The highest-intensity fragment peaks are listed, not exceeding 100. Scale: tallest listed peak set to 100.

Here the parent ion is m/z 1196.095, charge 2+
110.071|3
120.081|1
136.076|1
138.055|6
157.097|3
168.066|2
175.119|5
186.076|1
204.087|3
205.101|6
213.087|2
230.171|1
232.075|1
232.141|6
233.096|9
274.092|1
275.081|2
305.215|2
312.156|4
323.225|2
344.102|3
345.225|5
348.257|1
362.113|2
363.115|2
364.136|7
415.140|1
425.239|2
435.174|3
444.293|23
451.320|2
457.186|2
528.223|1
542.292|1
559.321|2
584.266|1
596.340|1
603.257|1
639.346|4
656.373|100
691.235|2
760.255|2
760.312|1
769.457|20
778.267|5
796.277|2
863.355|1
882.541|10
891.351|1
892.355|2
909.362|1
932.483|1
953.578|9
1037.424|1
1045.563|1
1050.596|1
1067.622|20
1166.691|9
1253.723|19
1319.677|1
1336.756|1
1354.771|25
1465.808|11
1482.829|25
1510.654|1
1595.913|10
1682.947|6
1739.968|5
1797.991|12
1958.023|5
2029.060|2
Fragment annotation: 175.12 y1+ +R, 232.14 y2+ +G, 345.23 y3+ +L, 444.29 y4+ +V, 559.32 y5+ +D, 656.37 y6+ +P, 769.46 y7+ +I, 882.54 y8+ +L, 953.58 y9+ +A, 1067.62 y10+ +N, 1166.69 y11+ +V, 1253.72 y12+ +S, 1354.77 y13+ +T, 1482.83 y14+ +Q, 1595.91 y15+ +I, 1682.95 y16+ +S, 1739.97 y17+ +G, 233.10 b2+ +TM, 364.14 b3+ +M, 435.17 b4+ +A, 796.28 b8+, 909.36 b9+ +I, 1037.42 b10+ +Q, 542.29 y5-NH3+, 639.35 y6-NH3+, 1050.60 y10-NH3+, 1336.76 y13-H2O+, 1465.81 y14-NH3+, 691.24 b7-H2O+, 778.27 b8-H2O+, 891.35 b9-H2O+, 205.10 a2+, 213.09 internal PD, 232.08 internal AC[Carbamidomethyl], 275.08 internal C[Carbamidomethyl]GG, 312.16 internal PDV, 362.11 internal C[Carbamidomethyl]GGS, 363.12 internal MAC[Carbamidomethyl], 425.24 internal IPDV
Best match: TMMAC[Carbamidomethyl]GGSIQTSVNALIPDVLGR (firm)
PTMs: carbamidomethylation on C5; Share of listed intensity explained: 84%; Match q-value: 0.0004; Species: Rattus norvegicus; Observed mass: 2390.175 Da

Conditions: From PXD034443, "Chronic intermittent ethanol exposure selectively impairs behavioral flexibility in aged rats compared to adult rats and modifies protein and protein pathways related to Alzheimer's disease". The sample was taken from Rattus norvegicus. The sample: material: hippocampus; time: young adult (8 weeks old at start); tmt mix: ethanol gavage and water gavage rats; fraction: 3. Protein cleavage by trypsin. Data were collected on Q Exactive HF.